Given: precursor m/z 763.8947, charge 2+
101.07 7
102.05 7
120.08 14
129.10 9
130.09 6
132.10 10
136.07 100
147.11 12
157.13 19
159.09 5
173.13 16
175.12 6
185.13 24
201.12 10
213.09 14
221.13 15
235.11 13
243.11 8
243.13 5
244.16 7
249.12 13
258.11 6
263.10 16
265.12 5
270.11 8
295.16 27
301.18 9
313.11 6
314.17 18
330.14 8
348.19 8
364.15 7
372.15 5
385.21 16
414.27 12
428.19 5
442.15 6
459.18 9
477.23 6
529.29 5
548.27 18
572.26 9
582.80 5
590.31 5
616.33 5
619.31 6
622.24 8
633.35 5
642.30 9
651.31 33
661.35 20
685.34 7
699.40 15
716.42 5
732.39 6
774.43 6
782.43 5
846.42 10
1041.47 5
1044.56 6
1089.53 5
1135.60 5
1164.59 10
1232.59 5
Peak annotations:
y1 +L	132.10
y2 +Y	295.16
b2 +AL	185.13
b3 +E	314.17
b4 +A	385.21
b5 +Y	548.27
b6 +L	661.35
b7 +L	774.43
a2	157.13
a6	633.35
int(SNQ)	330.14
int(AYL)	348.19
int(EAY)	364.15
int(NQE)	372.15
int(SNQE)	459.18
int(LEAY)	477.23
imm Q	101.07
imm E	102.05
imm Y	136.07
Top candidate: ALEAYLLSNQEYL, 0.90
Mods: none
Formula: C70H107N15O23
Monoisotopic mass: 1525.7664 Da
Explained intensity: 45%
Backbone bonds with an ion: 8 of 12
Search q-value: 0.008
Source protein: Bet v I/Major latex protein domain-containing protein (AXG93_93s1360, A0A176WS92)
Organism: Marchantia polymorpha

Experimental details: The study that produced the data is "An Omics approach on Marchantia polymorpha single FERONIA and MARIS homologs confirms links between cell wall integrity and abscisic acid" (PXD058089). The sample was taken from Marchantia polymorpha. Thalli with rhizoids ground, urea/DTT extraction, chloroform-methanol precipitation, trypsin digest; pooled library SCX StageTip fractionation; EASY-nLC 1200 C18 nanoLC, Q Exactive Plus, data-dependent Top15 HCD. The sample: run type: fraction series; material: thallus with rhizoids; pooled conditions: Tak-1, Tak-2, Mpfer-1, Mpmri-1; extract: strong cation exchange fractionation; fraction: SCX fraction 6. Proteolysis: trypsin. Fragmentation by HCD; spectra measured on Q Exactive Plus.